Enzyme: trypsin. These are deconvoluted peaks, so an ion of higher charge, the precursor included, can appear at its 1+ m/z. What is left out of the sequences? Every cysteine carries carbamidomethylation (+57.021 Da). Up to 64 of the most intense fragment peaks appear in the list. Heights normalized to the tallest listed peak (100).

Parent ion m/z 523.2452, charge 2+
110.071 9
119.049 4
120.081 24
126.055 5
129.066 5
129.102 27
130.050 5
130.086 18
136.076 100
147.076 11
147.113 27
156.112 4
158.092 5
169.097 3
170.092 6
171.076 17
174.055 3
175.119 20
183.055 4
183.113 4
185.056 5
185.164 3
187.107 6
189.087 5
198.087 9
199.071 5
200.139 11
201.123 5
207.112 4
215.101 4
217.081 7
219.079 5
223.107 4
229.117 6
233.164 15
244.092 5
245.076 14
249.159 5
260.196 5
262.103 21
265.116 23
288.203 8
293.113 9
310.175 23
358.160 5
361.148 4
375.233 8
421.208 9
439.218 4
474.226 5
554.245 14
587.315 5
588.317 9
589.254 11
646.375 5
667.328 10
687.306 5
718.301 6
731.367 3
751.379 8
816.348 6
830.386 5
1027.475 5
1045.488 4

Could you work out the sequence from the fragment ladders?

The precursor has m/z 523.2452 and charge 2+, which gives a neutral mass of 1044.476 Da.

From the C-terminus, the y series, with water plus one proton (19.018) as its origin:
y1 147.113: +128.095 = K
y2 310.175: +163.062 = Y
y3 439.218: +129.043 = E
y4 554.245: +115.027 = D
y5 667.328: +113.083 = L/I
y6 830.386: +163.058 = Y
From: last y ion; to: whole peptide (MH+); difference: 215.10 = a gap that may be N + T, or Q + S (this step gives no order)

Sequence with mass gaps: [gap 215.10]YLDEYK. Mass does not tell L from I, so L stands for either.

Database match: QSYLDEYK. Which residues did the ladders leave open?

- QS: calculated 215.091, observed 215.10
The peptide's calculated mass is 1044.476 Da.

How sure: 0.99
Assigned peaks:
147.113: y1
310.175: y2
439.218: y3
554.245: y4
667.328: y5
830.386: y6
129.102: y1-H2O
130.086: y1-NH3
421.208: y3-H2O
198.087: b2-H2O
199.071: b2-NH3
361.148: b3-H2O
589.254: b5-H2O
718.301: b6-H2O
1045.488: precursor
358.160: int. LDE
136.076: imm. Y